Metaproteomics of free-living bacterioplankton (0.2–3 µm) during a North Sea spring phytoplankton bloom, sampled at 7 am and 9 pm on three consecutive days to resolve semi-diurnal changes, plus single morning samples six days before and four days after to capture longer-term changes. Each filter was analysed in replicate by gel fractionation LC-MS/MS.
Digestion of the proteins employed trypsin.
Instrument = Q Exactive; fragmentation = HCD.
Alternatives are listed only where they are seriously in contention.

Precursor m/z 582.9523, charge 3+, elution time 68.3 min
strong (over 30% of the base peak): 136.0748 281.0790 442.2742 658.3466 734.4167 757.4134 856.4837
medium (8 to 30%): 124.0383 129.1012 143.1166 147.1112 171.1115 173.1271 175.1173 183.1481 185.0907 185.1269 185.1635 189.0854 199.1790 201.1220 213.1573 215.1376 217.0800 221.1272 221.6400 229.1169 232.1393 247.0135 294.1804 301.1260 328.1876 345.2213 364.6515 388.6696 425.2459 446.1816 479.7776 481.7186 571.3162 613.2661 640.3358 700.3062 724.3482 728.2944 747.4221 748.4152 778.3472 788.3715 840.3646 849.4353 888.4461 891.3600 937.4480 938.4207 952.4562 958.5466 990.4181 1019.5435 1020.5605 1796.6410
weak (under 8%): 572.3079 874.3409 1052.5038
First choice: DPNTYHYVVSEPLGR
ID confidence: 0.99
Mods: none
Formula: C78H115N21O25
Calculated mass: 1745.8373 Da
Precursor mass error: -1.3 ppm
Measured neutral mass: 1745.835 Da
Cleavage: one end was not made by the enzyme
Order not fixed by the main ion series: D1-H6
Peak annotations: 136.07 Y immonium | 143.12 internal-LG-CO | 171.11 internal-LG | 175.12 y1 | 185.09 a2 | 189.09 internal-SE-CO | 217.08 internal-SE | 221.64 y4++ | 232.14 y2 | 301.13 internal-YH | 345.22 y3 | 364.65 b6++ | 425.25 y4-NH3 | 442.27 y4 | 446.18 b7++ | 571.32 y5 | 613.27 internal-PNTYH | 640.34 y6-H2O | 658.35 y6 | 728.29 b6 | 757.41 y7 | 778.35 b14-NH3++ | 856.48 y8 | 891.36 b7 | 990.42 b8 | 1019.54 y9